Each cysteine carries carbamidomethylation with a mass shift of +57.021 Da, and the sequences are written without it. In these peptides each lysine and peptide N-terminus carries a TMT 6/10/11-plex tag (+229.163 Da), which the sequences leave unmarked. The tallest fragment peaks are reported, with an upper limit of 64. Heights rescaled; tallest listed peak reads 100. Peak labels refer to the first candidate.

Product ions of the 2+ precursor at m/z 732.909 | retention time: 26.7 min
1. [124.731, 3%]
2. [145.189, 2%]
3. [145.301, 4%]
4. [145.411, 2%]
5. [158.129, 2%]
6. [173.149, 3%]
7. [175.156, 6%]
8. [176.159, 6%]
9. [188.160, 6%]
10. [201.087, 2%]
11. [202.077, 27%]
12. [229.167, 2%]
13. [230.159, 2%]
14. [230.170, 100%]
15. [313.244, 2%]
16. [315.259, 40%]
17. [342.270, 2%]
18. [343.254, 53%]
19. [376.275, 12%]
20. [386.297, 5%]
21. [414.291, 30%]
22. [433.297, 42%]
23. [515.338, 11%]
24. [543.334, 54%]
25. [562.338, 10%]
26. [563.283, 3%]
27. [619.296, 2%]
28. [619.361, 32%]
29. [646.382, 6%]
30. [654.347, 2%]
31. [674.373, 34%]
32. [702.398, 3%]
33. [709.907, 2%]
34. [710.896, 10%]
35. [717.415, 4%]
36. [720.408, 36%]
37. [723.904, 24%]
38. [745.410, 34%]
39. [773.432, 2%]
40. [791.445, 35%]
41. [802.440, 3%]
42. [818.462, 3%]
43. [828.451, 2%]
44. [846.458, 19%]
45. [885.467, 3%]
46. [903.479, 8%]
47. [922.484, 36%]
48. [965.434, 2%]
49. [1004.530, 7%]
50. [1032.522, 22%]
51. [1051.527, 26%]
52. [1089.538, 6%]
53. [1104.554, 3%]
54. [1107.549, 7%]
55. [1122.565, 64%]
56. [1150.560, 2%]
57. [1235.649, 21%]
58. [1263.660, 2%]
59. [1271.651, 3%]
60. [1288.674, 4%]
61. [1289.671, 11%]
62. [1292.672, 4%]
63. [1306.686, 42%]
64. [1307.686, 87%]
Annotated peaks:
ion	m/z
y1	376.275
y2	433.297
y3	562.338
y4	619.361
y5	720.408
y6	791.445
y7	922.484
y8	1051.527
y9	1122.565
b1	343.254
b2	414.291
b3	543.334
b4	674.373
b5	745.410
b6	846.458
b7	903.479
b8	1032.522
b9	1089.538
y5-H2O	702.398
y6-H2O	773.432
y9-H2O	1104.554
b6-H2O	828.451
b7-H2O	885.467
a1	315.259
a2	386.297
a3	515.338
a4	646.382
a5	717.415
a6	818.462
a8	1004.530
precursor-H2O++	723.904
int AE	201.087
cleaved tag	230.170
Top candidate: IAEMATGEGK
Match confidence: 0.99
Lower-ranked matches: none
Modifications: only the fixed ones
Monoisotopic mass: 1463.8060 Da
Intensity explained: 74%
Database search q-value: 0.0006
Residues whose order the peaks leave open: none

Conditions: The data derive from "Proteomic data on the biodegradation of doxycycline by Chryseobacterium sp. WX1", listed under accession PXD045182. Sample organism: Chryseobacterium sp. P567. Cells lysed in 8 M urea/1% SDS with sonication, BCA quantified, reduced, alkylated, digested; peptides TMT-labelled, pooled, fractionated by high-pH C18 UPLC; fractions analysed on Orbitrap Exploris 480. Recorded for this sample: strain: WX1; material: cells; time: 24 h; medium: doxycycline degradation medium. enzyme=trypsin. Instrument: Orbitrap Exploris 480; fragmentation: HCD.